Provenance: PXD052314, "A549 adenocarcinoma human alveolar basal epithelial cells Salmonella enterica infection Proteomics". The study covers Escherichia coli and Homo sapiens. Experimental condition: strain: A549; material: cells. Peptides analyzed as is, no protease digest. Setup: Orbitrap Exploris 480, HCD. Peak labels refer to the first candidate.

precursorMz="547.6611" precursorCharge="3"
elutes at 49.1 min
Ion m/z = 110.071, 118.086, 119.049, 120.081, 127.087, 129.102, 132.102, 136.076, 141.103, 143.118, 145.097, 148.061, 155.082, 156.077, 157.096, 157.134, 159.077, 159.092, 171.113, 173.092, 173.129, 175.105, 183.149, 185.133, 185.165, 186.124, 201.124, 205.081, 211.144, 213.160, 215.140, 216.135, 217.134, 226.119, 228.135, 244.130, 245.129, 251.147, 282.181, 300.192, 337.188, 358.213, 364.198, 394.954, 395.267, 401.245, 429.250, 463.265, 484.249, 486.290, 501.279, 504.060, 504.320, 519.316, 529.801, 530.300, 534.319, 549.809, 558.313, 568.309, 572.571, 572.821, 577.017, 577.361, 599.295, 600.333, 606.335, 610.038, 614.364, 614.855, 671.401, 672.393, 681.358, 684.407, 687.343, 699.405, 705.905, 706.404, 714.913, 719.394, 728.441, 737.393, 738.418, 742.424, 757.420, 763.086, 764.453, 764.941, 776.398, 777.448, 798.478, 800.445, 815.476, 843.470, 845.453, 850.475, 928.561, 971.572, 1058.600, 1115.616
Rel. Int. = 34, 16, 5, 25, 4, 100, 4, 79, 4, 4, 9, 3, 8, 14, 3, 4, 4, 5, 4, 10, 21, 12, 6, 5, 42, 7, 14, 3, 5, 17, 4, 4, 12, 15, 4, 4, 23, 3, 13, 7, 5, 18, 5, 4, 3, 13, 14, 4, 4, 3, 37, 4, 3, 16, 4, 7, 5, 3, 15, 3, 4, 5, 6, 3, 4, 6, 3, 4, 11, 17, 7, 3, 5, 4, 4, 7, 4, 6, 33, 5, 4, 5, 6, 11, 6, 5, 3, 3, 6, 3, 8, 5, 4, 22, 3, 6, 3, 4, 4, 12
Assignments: y4+ at 501.279, y4++ at 251.147, y5+ +I at 614.364, y6+ +Q at 742.424, y7+ +T at 843.470, y8+ +K at 971.572, y8++ at 486.290, y9+ +S at 1058.600, y9++ at 529.801, y10+ +G at 1115.616, y10++ at 558.313, y11++ +I at 614.855, y12++ +L at 671.401, y13++ +S at 714.913, y14++ +V at 764.453, b2+ +LV at 213.160, b3+ +S at 300.192, y4-NH3+ at 484.249, y11-NH3++ at 606.335, y13-H2O++ at 705.905, y13-NH3++ at 706.404, b3-H2O+ at 282.181, b4-H2O+ at 395.267, a2+ at 185.165
Assignment: LVSLIGSKTQIPTQR (confidence 99%)
Molecular formula: C72H129N21O22
Theoretical neutral mass: 1639.9621 Da
Explained intensity: 29%
Bond coverage: 11 of 14
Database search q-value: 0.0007
Source protein: Proteasome subunit alpha type-1 (PSMA1, P25786)
Precursor neutral mass: 1639.961 Da
Residues whose order the peaks leave open: P12-R15